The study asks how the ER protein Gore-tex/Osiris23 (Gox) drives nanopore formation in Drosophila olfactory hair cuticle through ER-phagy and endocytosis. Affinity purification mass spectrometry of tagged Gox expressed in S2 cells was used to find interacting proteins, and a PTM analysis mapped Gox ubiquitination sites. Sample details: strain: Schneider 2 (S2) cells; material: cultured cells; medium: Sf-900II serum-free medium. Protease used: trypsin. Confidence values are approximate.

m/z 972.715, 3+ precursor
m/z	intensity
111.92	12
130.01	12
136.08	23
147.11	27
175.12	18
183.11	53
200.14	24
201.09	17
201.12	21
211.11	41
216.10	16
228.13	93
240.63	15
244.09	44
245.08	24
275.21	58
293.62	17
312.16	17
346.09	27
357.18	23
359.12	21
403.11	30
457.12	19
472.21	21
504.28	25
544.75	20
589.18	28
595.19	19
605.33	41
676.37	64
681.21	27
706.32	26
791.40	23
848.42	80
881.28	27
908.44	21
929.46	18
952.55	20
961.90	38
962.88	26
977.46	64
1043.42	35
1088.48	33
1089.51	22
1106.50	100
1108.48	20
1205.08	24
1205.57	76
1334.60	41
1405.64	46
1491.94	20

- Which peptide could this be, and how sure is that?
  LNEDDDEYDDDGDAEVEEGDATNDKK (near certain, 99%)

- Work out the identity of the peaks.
  immonium Y	136.08
y1	147.11
a2	200.14
internal AE	201.09
b2-NH3	211.11
internal TN	216.10
b2	228.13
internal NE	244.09
internal ED	245.08
y2	275.21
internal DDD	346.09
b3	357.18
internal NED	359.12
internal DDDG	403.11
b4	472.21
y4	504.28
y10-H2O++	544.75
y5	605.33
y6	676.37
y7	791.40
y8	848.42
y18++	961.90
y9	977.46
y19++	1043.42
y10-H2O	1088.48
y10	1106.50
y11	1205.57
y12	1334.60
y13	1405.64